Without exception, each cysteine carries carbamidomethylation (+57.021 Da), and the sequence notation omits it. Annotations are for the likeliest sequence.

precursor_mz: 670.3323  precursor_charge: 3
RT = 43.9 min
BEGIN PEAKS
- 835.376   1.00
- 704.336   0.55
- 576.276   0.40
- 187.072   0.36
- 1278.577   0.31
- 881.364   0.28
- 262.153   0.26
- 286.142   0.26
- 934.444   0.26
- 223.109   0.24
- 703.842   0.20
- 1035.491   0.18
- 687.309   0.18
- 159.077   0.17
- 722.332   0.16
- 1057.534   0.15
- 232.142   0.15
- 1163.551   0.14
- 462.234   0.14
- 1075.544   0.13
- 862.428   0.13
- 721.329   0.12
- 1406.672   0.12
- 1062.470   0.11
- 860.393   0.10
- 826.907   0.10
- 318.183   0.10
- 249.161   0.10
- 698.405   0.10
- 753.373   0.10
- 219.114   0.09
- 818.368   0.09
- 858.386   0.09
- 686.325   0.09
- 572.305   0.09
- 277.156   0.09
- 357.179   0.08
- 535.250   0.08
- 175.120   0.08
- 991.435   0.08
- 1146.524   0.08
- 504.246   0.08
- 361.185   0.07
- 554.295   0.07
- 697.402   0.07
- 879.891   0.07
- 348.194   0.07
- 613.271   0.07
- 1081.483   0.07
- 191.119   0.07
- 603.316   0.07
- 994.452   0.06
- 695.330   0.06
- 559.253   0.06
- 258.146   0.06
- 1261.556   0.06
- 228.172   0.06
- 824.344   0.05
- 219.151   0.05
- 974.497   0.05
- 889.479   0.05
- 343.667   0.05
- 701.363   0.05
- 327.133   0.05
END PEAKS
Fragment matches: 175.120 = y1 +R, 232.142 = y2 +G, 361.185 = y3 +E, 462.234 = y4 +T, 576.276 = y5 +N, 704.336 = y6 +Q, 835.376 = y7 +M, 934.444 = y8 +V, 1035.491 = y9 +T, 1163.551 = y10 +Q, 1278.577 = y11 +D, 1406.672 = y12 +K, 703.842 = y12^2+, 753.373 = y13^2+ +V, 826.907 = y14^2+ +F, 862.428 = y15^2+ +A, 187.072 = b2 +GE, 286.142 = b3 +V, 357.179 = b4 +A, 504.246 = b5 +F, 603.316 = b6 +V, 974.497 = b9 +KDQ, 1075.544 = b10 +T, 223.109 = y4-NH3^2+, 559.253 = y5-NH3, 686.325 = y6-H2O, 687.309 = y6-NH3, 343.667 = y6-H2O^2+, 1146.524 = y10-NH3, 1261.556 = y11-NH3, 695.330 = y12-NH3^2+, 1057.534 = b10-H2O, 159.077 = a2, 258.146 = a3, 191.119 = int. AF-CO, 219.114 = int. AF, 228.172 = int. VK, 318.183 = int. VAF
Best hit: GEVAFVKDQTVMQNTEGR (99%)
Modified residues: none | Molecular formula: C84H137N25O30S | Backbone bonds with an ion: 16 of 17 | Protein match: Serotransferrin (LOC113916747, A0A6J2CBT6) | Location: 558-575
Likely interfering peptide: IYAMHWGTDSR [z=2] - 262.153 = y2, 277.156 = b2, 348.194 = b3, 535.250 = y5, 721.329 = y6, 858.386 = y7

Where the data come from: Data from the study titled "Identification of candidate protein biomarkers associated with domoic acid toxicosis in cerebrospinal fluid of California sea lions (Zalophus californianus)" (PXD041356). Organism(s): Zalophus californianus. Sample details: material: cerebrospinal fluid; setting: stranded animals in rehabilitation, collected post-mortem. Protease used: trypsin. The data come from Orbitrap Fusion Lumos.